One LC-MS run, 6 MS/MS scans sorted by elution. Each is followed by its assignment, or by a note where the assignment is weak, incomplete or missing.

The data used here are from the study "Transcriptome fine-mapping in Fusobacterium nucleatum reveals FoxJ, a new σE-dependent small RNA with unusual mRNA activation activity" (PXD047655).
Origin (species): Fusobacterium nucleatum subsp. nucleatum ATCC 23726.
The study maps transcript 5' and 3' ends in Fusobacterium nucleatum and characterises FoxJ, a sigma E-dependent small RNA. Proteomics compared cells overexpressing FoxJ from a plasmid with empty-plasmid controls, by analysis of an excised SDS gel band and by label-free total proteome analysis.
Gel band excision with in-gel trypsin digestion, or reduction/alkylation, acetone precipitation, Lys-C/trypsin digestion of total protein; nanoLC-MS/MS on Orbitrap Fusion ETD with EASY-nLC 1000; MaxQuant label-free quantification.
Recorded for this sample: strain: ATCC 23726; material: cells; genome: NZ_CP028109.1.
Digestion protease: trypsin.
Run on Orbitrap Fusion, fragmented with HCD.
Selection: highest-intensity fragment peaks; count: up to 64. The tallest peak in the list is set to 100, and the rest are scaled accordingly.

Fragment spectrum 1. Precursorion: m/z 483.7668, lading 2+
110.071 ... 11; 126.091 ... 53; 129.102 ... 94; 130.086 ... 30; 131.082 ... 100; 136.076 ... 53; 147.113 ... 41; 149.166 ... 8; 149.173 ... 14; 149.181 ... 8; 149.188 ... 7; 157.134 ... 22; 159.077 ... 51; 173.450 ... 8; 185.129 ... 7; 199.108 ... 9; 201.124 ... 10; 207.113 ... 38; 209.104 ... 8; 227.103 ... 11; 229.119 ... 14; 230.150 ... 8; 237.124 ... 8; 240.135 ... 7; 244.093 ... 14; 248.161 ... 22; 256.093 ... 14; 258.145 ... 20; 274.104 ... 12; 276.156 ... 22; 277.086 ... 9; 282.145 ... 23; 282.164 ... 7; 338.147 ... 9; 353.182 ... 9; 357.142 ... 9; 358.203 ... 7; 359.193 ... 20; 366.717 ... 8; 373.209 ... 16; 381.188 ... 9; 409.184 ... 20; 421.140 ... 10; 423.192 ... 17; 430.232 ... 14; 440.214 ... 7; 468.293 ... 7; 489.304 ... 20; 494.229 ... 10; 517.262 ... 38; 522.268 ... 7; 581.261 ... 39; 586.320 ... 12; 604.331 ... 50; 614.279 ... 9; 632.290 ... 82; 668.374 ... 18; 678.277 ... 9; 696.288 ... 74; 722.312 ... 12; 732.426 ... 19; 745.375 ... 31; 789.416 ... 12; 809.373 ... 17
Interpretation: AYKDGALTK
Assignment confidence: very likely
Chemical formula: C43H71N11O14
Explained intensity: 30%
Bond coverage: 5 of 8
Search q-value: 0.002
Order not shown by the fragments: A1-Y2, G5-L7
Ion assignments: {"147.113": "y1", "248.161": "y2", "489.304": "y5", "604.331": "y6", "732.426": "y7", "366.717": "y7²⁺", "129.102": "y1-H2O", "130.086": "y1-NH3", "230.150": "y2-H2O", "586.320": "y6-H2O", "358.203": "y7-NH3²⁺", "207.113": "a2", "244.093": "int. DGA", "136.076": "Imm-Y"}
Looks chimeric with: SAIDSAM[Oxidation]EK (2+), giving b2 159.077, y2 276.156, y3 423.192, y4 494.229, y5 581.261, y6 696.288, y7 809.373

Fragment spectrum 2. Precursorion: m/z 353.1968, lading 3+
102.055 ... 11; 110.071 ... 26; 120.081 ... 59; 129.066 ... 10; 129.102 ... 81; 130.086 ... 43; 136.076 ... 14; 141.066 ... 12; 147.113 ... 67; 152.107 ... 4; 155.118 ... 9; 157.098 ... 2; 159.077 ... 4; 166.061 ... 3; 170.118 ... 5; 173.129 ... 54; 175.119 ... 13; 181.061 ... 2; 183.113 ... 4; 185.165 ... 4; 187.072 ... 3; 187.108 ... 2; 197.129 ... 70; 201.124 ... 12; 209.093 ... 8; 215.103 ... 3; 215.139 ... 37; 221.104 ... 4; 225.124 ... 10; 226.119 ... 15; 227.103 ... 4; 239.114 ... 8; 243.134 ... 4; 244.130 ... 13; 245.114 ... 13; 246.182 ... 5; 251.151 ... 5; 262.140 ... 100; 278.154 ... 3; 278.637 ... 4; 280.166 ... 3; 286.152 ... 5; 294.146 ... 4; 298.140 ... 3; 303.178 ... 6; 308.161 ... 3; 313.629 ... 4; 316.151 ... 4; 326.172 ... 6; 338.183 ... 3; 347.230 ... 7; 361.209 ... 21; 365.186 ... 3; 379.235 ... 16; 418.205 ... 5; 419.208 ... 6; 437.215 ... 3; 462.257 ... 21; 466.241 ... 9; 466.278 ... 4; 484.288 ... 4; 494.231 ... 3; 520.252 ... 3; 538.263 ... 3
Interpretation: unassigned

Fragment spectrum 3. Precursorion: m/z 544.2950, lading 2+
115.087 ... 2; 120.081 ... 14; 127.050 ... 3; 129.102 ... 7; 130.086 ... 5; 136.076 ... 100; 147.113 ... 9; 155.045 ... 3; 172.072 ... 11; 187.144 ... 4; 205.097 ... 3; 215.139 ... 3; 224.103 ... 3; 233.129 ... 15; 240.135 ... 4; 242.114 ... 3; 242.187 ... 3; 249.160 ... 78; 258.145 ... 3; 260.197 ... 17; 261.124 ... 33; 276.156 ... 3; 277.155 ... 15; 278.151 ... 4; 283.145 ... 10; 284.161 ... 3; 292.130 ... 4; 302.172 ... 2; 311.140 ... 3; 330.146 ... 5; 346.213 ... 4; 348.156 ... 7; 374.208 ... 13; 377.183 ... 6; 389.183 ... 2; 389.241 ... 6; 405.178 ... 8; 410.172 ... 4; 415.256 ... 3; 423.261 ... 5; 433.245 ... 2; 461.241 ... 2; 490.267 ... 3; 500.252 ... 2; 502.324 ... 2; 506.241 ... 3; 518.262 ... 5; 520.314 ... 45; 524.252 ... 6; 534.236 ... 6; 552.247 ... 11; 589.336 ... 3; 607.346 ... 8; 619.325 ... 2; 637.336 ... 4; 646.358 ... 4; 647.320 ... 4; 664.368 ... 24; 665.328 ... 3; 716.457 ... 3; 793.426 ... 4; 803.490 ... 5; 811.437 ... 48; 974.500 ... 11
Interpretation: IYFGSPYIK
Assignment confidence: near certain
Chemical formula: C55H78N10O13
Explained intensity: 81%
Bond coverage: 8 of 8
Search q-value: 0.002
Order not shown by the fragments: none
Ion assignments: {"147.113": "y1", "260.197": "y2", "423.261": "y3", "520.314": "y4", "607.346": "y5", "664.368": "y6", "811.437": "y7", "974.500": "y8", "277.155": "b2", "665.328": "b6", "129.102": "y1-H2O", "130.086": "y1-NH3", "242.187": "y2-H2O", "589.336": "y5-H2O", "646.358": "y6-H2O", "793.426": "y7-H2O", "647.320": "b6-H2O", "249.160": "a2", "637.336": "a6", "205.097": "int. FG", "224.103": "int. GSP-H2O", "233.129": "int. PY-CO", "242.114": "int. GSP", "261.124": "int. PY", "283.145": "int. YF-CO", "292.130": "int. FGS", "311.140": "int. YF", "330.146": "int. SPY-H2O", "348.156": "int. SPY", "374.208": "int. PYI", "389.183": "int. FGSP", "405.178": "int. GSPY", "461.241": "int. SPYI", "120.081": "Imm-F", "136.076": "Imm-Y"}
Looks chimeric with: GNLSTLILEK (2+), giving b2 172.072, y2 276.156, y3 389.241, y4 502.324, y6 716.457, y7 803.490

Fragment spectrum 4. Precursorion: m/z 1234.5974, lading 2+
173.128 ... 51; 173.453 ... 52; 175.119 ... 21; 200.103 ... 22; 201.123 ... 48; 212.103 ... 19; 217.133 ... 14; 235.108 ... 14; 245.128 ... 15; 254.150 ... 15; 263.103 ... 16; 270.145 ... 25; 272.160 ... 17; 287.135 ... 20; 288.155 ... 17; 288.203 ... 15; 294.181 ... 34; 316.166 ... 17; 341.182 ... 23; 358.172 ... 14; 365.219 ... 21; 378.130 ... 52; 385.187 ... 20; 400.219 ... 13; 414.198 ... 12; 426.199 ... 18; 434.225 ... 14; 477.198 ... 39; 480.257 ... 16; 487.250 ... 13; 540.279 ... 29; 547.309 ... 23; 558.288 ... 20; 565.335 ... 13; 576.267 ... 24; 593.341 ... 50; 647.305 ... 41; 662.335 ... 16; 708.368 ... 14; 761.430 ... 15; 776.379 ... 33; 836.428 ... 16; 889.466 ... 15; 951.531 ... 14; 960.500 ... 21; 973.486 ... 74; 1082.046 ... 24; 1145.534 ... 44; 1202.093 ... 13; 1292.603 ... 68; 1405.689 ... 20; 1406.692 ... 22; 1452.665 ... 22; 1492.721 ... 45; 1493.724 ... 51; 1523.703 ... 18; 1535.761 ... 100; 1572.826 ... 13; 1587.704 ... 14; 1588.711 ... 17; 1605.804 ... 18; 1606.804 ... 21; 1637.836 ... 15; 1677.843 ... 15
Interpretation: no reliable match

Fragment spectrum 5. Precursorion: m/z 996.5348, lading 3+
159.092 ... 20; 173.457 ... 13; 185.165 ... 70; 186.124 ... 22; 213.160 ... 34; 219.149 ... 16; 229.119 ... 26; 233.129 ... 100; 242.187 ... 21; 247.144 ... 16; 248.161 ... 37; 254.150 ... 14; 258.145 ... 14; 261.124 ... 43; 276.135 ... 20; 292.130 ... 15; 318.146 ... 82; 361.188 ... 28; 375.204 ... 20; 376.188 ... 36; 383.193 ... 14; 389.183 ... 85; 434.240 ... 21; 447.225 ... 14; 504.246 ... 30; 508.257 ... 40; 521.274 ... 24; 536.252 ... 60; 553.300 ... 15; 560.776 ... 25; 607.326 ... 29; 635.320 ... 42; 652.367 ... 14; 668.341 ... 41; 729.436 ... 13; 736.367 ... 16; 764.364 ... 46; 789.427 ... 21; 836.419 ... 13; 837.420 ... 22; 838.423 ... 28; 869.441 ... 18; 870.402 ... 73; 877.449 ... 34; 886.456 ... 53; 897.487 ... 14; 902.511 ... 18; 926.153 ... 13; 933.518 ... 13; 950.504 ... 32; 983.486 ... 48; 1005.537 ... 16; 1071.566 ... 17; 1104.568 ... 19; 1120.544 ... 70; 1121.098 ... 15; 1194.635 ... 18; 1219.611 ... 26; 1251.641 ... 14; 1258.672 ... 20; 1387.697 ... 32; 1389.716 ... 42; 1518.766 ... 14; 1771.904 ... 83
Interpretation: not identified
Some peaks fit a peptide that may have been co-isolated: VLPYGAFVEIKPGVEGLVHISDFSWTK (3+), giving b2 213.160, y2 248.161, y3 434.240, y4 521.274, y5 668.341, y7 870.402, y8 983.486, y9 1120.544, y10 1219.611, y12 1389.716, y13 1518.766, y16 1771.904

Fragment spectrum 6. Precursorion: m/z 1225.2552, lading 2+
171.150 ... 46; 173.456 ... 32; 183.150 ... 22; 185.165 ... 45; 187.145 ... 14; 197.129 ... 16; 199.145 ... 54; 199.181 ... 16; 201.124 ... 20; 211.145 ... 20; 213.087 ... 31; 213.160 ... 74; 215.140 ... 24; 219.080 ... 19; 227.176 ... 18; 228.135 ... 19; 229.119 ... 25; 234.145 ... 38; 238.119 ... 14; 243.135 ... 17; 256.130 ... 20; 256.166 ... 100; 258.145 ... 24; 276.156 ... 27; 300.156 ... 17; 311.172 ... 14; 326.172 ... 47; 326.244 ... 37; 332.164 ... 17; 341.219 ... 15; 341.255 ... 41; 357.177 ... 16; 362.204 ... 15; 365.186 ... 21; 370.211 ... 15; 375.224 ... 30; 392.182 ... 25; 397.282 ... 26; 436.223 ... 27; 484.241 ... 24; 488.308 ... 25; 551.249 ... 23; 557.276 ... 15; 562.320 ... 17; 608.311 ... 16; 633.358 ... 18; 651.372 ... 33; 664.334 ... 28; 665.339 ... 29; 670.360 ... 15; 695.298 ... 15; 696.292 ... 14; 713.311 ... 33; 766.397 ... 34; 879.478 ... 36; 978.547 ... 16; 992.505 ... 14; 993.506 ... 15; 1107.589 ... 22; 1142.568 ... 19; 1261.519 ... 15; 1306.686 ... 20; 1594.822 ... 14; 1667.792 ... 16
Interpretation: no reliable match
Some peaks fit a peptide that may have been co-isolated: VVGIPGTIDNDIC[Carbamidomethyl]GTDFTLGFDTC[Carbamidomethyl]LNTILDAMSK (3+), giving b2 199.145, y2 234.145, b3 256.166, y3 365.186, y4 436.223, y5 551.249, y6 664.334, y9 992.505